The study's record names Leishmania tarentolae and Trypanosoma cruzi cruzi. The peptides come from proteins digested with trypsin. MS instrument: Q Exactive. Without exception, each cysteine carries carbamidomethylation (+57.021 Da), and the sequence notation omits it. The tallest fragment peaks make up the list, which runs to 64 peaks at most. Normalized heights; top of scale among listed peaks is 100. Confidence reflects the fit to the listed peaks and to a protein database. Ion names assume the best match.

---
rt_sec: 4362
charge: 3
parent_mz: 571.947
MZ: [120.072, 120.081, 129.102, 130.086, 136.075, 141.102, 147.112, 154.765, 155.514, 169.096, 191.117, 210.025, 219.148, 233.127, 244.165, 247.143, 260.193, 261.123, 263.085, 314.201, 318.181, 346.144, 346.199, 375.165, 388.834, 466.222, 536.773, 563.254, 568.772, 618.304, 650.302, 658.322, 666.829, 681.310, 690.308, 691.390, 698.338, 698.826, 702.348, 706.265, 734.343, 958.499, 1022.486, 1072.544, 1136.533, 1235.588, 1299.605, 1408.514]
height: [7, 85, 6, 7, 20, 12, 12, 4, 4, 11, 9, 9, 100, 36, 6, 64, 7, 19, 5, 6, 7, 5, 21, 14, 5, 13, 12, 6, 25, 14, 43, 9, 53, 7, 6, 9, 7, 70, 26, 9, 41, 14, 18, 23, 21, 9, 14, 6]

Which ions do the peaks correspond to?
mz,ion
147.112,y1
260.193,y2
691.390,y6
346.199,y6^2+
1022.486,y9
1136.533,y10
568.772,y10^2+
1299.605,y11
650.302,y11^2+
698.826,y12^2+
466.222,y12^3+
734.343,y13^2+
247.143,b2
318.181,b3
129.102,y1-H2O
130.086,y1-NH3
314.201,y6-CH4SO^2+
958.499,y9-CH4SO
536.773,y10-CH4SO^2+
618.304,y11-CH4SO^2+
666.829,y12-CH4SO^2+
690.308,y12-NH3^2+
702.348,y13-CH4SO^2+
219.148,a2
141.102,int. AP-CO
169.096,int. AP
233.127,int. PY-CO
261.123,int. PY
375.165,int. PYN
706.265,int. PYNSED
120.081,imm. F
136.075,imm. Y

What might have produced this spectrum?
* VFAPYNSEDARGM(ox)IK | secure